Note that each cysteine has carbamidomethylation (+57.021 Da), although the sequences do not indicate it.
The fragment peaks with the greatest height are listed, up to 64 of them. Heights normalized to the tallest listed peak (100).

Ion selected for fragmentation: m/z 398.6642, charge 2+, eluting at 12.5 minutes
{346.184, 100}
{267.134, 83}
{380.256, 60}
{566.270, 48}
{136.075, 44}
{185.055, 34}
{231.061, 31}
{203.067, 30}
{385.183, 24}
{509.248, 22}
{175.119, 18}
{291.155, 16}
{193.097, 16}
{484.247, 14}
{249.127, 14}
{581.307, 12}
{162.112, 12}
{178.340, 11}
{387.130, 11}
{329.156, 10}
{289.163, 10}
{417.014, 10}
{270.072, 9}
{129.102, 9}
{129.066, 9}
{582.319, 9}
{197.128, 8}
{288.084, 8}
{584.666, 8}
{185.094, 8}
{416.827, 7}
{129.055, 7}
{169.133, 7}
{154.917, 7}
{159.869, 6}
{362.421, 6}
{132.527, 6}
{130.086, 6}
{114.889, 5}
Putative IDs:
1. DDGYGGGR: 99%
Mods: none
Elemental formula: C31H45N11O14
Calculated monoisotopic mass: 795.3147 Da
Share of listed intensity explained: 44%
Backbone bonds with an ion: 5 of 7
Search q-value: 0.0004
Neutral mass: 795.314 Da
Peak labels:
{346.184, 100} = y4
{267.134, 83} = unassigned
{380.256, 60} = unassigned
{566.270, 48} = y6
{136.075, 44} = Y immonium
{185.055, 34} = unassigned
{231.061, 31} = b2
{203.067, 30} = a2
{385.183, 24} = unassigned
{509.248, 22} = y5
{175.119, 18} = y1
{291.155, 16} = unassigned
{193.097, 16} = unassigned
{484.247, 14} = unassigned
{249.127, 14} = unassigned
{581.307, 12} = unassigned
{162.112, 12} = unassigned
{178.340, 11} = unassigned
{387.130, 11} = unassigned
{329.156, 10} = y4-NH3
{289.163, 10} = y3
{417.014, 10} = unassigned
{270.072, 9} = b3-H2O
{129.102, 9} = unassigned
{129.066, 9} = unassigned
{582.319, 9} = unassigned
{197.128, 8} = unassigned
{288.084, 8} = b3
{584.666, 8} = unassigned
{185.094, 8} = unassigned
{416.827, 7} = unassigned
{129.055, 7} = unassigned
{169.133, 7} = unassigned
{154.917, 7} = unassigned
{159.869, 6} = unassigned
{362.421, 6} = unassigned
{132.527, 6} = unassigned
{130.086, 6} = unassigned
{114.889, 5} = unassigned

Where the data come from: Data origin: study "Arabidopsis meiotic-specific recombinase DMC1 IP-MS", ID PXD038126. The specimen is from Arabidopsis thaliana. The study searched for regulators of the meiotic recombinase DMC1 stability in Arabidopsis by anti-FLAG immunoprecipitation-mass spectrometry of DMC1-FLAG transgenic plants, with empty-vector (FLAG) plants used to remove background interactors. Candidate interactors were analysed for GO enrichment and DMC1 ubiquitination sites were mapped. Conditions of this sample: treatment: anti-FLAG immunoprecipitation. The sample was digested using trypsin. The spectra come from Orbitrap Fusion Lumos, and fragmentation was by HCD.